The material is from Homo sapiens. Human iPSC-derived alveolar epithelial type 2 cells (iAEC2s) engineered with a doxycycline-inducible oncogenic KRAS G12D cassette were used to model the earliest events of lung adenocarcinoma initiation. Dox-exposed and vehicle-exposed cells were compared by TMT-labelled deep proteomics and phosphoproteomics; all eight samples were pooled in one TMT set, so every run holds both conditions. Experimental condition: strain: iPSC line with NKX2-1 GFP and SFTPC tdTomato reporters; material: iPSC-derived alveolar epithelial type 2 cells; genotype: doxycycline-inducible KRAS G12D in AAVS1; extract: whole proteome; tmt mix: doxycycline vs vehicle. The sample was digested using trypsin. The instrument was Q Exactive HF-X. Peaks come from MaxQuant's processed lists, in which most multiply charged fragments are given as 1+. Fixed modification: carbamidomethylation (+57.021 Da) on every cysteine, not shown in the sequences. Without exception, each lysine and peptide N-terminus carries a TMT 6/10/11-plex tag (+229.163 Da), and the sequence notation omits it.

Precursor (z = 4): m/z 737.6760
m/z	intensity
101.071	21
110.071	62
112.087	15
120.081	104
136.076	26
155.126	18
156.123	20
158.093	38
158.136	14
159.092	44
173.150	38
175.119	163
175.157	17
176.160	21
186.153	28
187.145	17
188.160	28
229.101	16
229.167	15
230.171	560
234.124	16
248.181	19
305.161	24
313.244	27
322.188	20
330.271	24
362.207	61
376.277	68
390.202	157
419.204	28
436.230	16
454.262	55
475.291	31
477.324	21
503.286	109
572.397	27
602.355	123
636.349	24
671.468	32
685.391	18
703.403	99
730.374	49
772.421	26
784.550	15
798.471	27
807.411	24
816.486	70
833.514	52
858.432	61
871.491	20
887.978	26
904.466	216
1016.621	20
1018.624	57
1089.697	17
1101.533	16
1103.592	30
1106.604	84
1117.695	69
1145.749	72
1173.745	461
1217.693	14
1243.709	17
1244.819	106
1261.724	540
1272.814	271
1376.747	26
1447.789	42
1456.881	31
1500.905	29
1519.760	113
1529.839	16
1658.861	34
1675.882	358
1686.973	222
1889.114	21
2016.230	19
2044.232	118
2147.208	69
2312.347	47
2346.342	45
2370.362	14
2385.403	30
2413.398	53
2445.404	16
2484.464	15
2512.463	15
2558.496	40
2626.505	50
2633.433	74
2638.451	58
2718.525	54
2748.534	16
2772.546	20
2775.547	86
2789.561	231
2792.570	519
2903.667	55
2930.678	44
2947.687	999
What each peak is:
* 175.119 = y1+
* 322.188 = y2+
* 436.230 = y3+
* 636.349 = y5+
* 807.411 = y7+
* 904.466 = y8+
* 1261.724 = y9+
* 1376.747 = y10+
* 1447.789 = y11+
* 1675.882 = y13+
* 887.978 = y14++
* 2346.342 = y17+
* 2445.404 = y18+
* 2558.496 = y19+
* 390.202 = b1+
* 503.286 = b2+
* 602.355 = b3+
* 703.403 = b4+
* 816.486 = b5+
* 1173.745 = b6+
* 1272.814 = b7+
* 1500.905 = b9+
* 1686.973 = b11+
* 2044.232 = b12+
* 2312.347 = b15+
* 2413.398 = b16+
* 2512.463 = b17+
* 2626.505 = b18+
* 158.093 = y1-NH3+
* 305.161 = y2-NH3+
* 419.204 = y3-NH3+
* 1243.709 = y9-H2O+
* 1658.861 = y13-NH3+
* 685.391 = b4-H2O+
* 798.471 = b5-H2O+
* 362.207 = a1+
* 475.291 = a2+
* 1145.749 = a6+
* 1244.819 = a7+
* 2016.230 = a12+
* 2385.403 = a16+
* 2484.464 = a17+
* 2947.687 = precursor+
* 229.101 = internal PM
* 572.397 = internal TLK
* 671.468 = internal VTLK
* 772.421 = internal PMADK
* 112.087 = Imm-R-NH3
* 120.081 = Imm-F
* 230.171 = tag ion
Interpretation: CLVTLKVPMADKPGNTVNFR
Probability correct: 99%
PTMs: only the fixed ones; Error: -0.2 ppm; Intensity explained: 69%; Bonds covered: 17 of 19; Taxon: Homo sapiens; Observed mass: 2946.675 Da; Residues the ladder does not order: P8-M9, G14-N15